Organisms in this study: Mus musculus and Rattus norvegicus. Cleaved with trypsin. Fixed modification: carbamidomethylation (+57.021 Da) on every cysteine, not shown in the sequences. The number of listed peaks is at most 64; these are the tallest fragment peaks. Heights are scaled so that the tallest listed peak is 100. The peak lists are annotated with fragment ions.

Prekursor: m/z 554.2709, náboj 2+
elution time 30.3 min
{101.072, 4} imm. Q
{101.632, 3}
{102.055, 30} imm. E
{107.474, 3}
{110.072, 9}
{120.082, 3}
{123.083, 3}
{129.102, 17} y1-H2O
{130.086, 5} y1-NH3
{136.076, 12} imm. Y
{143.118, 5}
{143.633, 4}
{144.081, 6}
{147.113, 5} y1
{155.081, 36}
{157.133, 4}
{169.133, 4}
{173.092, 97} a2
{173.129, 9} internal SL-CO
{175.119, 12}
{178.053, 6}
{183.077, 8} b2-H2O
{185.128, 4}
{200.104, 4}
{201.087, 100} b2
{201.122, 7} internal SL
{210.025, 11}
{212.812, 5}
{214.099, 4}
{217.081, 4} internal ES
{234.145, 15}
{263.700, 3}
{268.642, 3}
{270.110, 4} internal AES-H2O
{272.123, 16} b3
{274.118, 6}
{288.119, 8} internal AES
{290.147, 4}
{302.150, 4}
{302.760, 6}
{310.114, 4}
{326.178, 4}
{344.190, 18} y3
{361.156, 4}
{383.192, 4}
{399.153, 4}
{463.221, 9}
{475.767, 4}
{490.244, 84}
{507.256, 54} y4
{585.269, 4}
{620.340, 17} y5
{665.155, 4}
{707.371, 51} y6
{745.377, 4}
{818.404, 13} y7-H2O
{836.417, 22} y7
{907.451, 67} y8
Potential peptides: {"AEAESLYQS(-18.01)K": "low, 40%", "anything else": "low, 60%"}